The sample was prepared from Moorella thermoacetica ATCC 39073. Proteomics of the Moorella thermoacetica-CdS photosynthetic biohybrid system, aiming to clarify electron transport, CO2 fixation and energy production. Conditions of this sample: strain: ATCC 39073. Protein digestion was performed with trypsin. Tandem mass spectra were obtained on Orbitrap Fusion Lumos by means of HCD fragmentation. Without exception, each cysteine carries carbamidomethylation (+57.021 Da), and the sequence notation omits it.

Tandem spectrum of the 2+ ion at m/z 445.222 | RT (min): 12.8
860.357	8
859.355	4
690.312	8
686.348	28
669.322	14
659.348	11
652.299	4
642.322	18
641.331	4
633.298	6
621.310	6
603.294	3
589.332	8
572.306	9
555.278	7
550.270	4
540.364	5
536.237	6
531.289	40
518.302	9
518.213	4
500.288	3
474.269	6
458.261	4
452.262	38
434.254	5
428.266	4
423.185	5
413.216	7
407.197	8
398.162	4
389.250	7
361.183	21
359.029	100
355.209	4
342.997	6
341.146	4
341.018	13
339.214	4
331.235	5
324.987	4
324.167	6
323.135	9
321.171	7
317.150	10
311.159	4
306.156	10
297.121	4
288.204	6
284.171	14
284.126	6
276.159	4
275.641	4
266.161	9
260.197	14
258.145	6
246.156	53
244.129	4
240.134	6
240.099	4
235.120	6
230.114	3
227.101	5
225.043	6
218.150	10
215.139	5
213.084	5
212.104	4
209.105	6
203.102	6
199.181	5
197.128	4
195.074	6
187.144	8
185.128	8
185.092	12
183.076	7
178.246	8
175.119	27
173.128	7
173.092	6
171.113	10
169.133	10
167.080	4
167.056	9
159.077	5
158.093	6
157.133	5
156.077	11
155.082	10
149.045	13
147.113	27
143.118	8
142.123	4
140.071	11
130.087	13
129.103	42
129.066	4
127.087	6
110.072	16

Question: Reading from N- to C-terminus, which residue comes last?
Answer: Arginine (R).

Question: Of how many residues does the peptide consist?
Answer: The peptide is 8 residues long.

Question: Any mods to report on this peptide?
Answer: No modifications to list.

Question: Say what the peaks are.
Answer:
158.093	y1-NH3
175.119	y1
203.102	a2
246.156	y2
321.171	y6-H2O++
341.146	b3-H2O
361.183	y3
474.269	y4
531.289	y5
641.331	y6-H2O
642.322	y6-NH3
659.348	y6

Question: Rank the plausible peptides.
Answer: ETQGLDAR
Certainty: 0.99
Next best: none
Further peaks fit a co-eluting peptide: KDTLNNPVPAHK, charge 3, m/z 445.25; its peaks: y1 147.113, b2 244.129, y2 284.171, y3 355.209, y4 452.262, b4 458.261, b5 572.306, b6 686.348